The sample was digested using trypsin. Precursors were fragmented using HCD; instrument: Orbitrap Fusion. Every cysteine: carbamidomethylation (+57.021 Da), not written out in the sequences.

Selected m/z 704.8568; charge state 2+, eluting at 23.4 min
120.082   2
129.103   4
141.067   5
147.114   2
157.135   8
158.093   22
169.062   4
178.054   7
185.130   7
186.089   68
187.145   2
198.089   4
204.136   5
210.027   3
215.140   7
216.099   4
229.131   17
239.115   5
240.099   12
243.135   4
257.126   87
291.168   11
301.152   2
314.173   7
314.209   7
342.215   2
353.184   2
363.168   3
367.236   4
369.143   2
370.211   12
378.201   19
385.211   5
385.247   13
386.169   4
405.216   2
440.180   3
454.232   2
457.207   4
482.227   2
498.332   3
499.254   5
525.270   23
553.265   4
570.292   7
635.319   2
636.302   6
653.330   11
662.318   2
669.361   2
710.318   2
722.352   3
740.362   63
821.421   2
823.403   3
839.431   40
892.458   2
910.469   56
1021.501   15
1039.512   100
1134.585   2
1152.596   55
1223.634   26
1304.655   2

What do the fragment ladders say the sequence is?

Precursor (2+) at m/z 704.8568: neutral mass 1407.699 Da.

The y series is read from the C-terminus and starts from water plus a proton (19.018):
y1 147.114: +128.096 = K
y2 204.136: +57.022 = G
y3 291.168: +87.032 = S
y4 378.201: +87.033 = S
y5 525.270: +147.069 = F
y6 653.330: +128.060 = Q
y7 740.362: +87.032 = S
y8 839.431: +99.069 = V
y9 910.469: +71.038 = A
y10 1039.512: +129.043 = E
y11 1152.596: +113.084 = L/I
y12 1223.634: +71.038 = A
Whole peptide (MH+) minus the last y ion: 185.07 = a gap that fits A + N, or G + Q (order open)

Stepping through the b ions from the N-terminus, beginning from a proton (1.007):
b2 186.089: +185.082 = a gap that fits A + N, or G + Q (order open)
b3 257.126: +71.037 = A
b4 370.211: +113.085 = L/I
b5 499.254: +129.043 = E
b6 570.292: +71.038 = A
b7 669.361: +99.069 = V

Partial sequence: <gap 185.082>ALEAVSQFSSGK. Read L as L or I.

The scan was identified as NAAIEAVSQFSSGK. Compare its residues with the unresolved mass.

The gap of 185.082 is NA, calculated 185.080.
Its calculated mass is 1407.699 Da, and the precursor gives 1407.699.

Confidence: 0.99
Peak assignments: 147.114: y1; 204.136: y2; 291.168: y3; 378.201: y4; 525.270: y5; 653.330: y6; 740.362: y7; 839.431: y8; 910.469: y9; 1039.512: y10; 1152.596: y11; 1223.634: y12; 186.089: b2; 257.126: b3; 370.211: b4; 499.254: b5; 570.292: b6; 669.361: b7; 129.103: y1-H2O; 635.319: y6-H2O; 636.302: y6-NH3; 722.352: y7-H2O; 821.421: y8-H2O; 892.458: y9-H2O; 1021.501: y10-H2O; 1134.585: y11-H2O; 169.062: b2-NH3; 239.115: b3-H2O; 240.099: b3-NH3; 353.184: b4-NH3; 482.227: b5-NH3; 553.265: b6-NH3; 158.093: a2; 229.131: a3; 342.215: a4; 157.135: internal-AI-CO; 185.130: internal-AI; 198.089: internal-SQ-H2O; 215.140: internal-IE-CO; 216.099: internal-SQ; 243.135: internal-IE; 314.173: internal-AIE; 363.168: internal-SQF; 385.211: internal-AAIE; 120.082: imm(F)